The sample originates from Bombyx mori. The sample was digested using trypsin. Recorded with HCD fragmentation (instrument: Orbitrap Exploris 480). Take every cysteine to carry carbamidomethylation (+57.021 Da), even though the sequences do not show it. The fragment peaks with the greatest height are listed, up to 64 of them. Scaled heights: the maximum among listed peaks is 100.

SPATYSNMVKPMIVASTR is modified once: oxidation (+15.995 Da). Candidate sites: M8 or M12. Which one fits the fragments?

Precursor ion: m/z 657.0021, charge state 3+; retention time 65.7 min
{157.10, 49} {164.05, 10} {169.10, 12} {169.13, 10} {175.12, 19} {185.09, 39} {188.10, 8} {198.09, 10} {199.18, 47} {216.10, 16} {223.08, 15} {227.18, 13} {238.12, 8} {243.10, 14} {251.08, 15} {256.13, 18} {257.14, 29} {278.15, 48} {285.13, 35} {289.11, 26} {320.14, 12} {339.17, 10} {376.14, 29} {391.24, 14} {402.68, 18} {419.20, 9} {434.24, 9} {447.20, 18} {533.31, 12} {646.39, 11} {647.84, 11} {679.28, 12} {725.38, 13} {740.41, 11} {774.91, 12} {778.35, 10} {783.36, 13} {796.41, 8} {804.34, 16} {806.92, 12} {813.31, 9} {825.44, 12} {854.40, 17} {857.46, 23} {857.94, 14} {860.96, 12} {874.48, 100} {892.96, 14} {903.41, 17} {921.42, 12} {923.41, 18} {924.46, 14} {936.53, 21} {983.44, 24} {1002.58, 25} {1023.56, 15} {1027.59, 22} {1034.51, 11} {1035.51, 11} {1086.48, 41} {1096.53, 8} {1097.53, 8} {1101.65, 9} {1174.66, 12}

M8 bears the modification, and the peptide is SPATYSNM(ox)VKPMIVASTR. Agreement with y8+ at 874.48, y9+ at 1002.58 and y10+ at 1101.65 is found for M8 but not for M12.

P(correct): 0.99
Fragment assignments: 175.12 is y1+ | 434.24 is y4+ | 533.31 is y5+ | 646.39 is y6+ | 874.48 is y8+ | 1002.58 is y9+ | 1101.65 is y10+ | 725.38 is y13++ | 806.92 is y14++ | 892.96 is y16++ | 185.09 is b2+ | 256.13 is b3+ | 857.46 is y8-NH3+ | 774.91 is y14-CH4SO++ | 860.96 is y16-CH4SO++ | 238.12 is b3-H2O+ | 339.17 is b4-H2O+ | 157.10 is a2+